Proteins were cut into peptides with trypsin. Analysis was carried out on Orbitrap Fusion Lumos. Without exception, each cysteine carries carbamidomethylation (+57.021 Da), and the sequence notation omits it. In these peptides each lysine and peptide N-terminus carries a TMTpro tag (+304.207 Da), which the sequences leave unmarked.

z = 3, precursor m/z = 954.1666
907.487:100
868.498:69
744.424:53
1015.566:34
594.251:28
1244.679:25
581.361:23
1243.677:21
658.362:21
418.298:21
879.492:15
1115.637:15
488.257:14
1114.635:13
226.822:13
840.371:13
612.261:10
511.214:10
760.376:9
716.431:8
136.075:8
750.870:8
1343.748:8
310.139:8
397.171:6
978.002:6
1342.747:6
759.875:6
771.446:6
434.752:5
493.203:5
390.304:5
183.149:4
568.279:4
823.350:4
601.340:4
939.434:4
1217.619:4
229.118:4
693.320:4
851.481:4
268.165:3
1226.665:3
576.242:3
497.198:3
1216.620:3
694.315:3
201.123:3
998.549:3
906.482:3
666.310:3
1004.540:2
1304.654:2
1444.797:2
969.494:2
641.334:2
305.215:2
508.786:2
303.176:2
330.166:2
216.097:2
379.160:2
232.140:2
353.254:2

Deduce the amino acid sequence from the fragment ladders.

The precursor ion (m/z 954.1666, charge 3+) has a neutral mass of 2859.478 Da.

y ladder, starting at 19.018 for water plus a proton, read from the C-terminus:
y2 232.140: +213.122 = a gap that could be G + R, or N + V
y3 303.176: +71.036 = A
y5 488.257: +185.081 = a gap that could be A + N, or G + Q
y6 601.340: +113.083 = L/I
y7 658.362: +57.022 = G
y8 771.446: +113.084 = L/I
y9 868.498: +97.052 = P
y10 1015.566: +147.068 = F
y11 1114.635: +99.069 = V
y12 1243.677: +129.042 = E
y13 1342.747: +99.070 = V
Going from the last y ion to the whole peptide (MH+): 1517.74 = a stretch that the mass alone does not identify

Starting from a proton (1.007), the b series reads from the N-terminus:
b1 418.298: +417.291 = L/I with the terminal +304.21
b2 581.361: +163.063 = Y
b3 744.424: +163.063 = Y
b4 907.487: +163.063 = Y
b5 1004.540: +97.053 = P
b7 1216.620: +212.080 = a gap that could be D + P

b 1216.620 plus y 1342.747 differs from the neutral mass plus two protons by 302.13 = a stretch that the mass alone does not identify

Combined: LYYYP[gap 212.080][gap 302.13]VEVFPLGL[gap 185.081]A[gap 213.122]. These steps give only the mass of each gap. L = Leu or Ile.

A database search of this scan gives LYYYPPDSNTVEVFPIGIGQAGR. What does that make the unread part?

PD accounts for the 212.080 gap (calc. 212.080).
SNT accounts for the 302.13 gap (calc. 302.123).
GQ accounts for the 185.081 gap (calc. 185.080).
GR accounts for the 213.122 gap (calc. 213.123).
Peptide mass: 2859.477 Da (calculated).

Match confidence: 99%
Peak identities: 136.075 [imm(Y)], 201.123 [int(TV)], 216.097 [int(NT)], 229.118 [int(VE)], 232.140 [y2+], 268.165 [int(PIG)], 303.176 [y3+], 305.215 [whole tag], 310.139 [int(PPD)], 330.166 [int(TVE)], 390.304 [a1+], 397.171 [int(PPDS)], 418.298 [b1+], 434.752 [y9++], 488.257 [y5+], 511.214 [int(PPDSN)], 581.361 [b2+], 601.340 [y6+], 612.261 [int(PPDSNT)], 641.334 [y7-NH3+], 658.362 [y7+], 716.431 [a3+], 744.424 [b3+], 771.446 [y8+], 868.498 [y9+], 879.492 [a4+], 907.487 [b4+], 998.549 [y10-NH3+], 1004.540 [b5+], 1015.566 [y10+], 1114.635 [y11+], 1115.637 [y11+ isotope], 1216.620 [b7+], 1217.619 [b7+ isotope], 1243.677 [y12+], 1244.679 [y12+ isotope], 1342.747 [y13+], 1343.748 [y13+ isotope]